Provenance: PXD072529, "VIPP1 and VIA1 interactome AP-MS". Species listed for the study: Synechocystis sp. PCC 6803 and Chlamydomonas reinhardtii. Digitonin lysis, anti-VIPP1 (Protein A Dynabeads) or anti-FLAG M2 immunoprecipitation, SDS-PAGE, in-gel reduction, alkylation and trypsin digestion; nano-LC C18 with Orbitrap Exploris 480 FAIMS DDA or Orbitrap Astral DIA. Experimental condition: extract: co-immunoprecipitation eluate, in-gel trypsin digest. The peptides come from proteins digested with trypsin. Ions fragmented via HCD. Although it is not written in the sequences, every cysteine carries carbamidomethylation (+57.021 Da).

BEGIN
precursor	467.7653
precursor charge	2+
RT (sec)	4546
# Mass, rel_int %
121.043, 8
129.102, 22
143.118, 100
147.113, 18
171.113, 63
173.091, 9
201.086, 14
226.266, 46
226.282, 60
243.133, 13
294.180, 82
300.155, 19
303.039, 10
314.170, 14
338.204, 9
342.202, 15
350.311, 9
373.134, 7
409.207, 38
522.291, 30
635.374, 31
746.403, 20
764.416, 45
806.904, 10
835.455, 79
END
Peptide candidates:
#1 VAELLDFK [high]
Formula: C44H71N9O13 | Theoretical neutral mass: 933.5171 Da | Precursor mass error: -1.2 ppm | Cleavages seen: 7 of 7 | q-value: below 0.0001 | Order not fixed by the main ion series: none
Fragment matches: 129.10: y1-H2O | 143.12: a2 | 147.11: y1 | 171.11: b2 | 173.09: int. AE-CO | 201.09: int. AE | 243.13: int. EL | 294.18: y2 | 300.16: b3 | 314.17: int. AEL | 342.20: int. LLD | 409.21: y3 | 522.29: y4 | 635.37: y5 | 746.40: y6-H2O | 764.42: y6 | 835.46: y7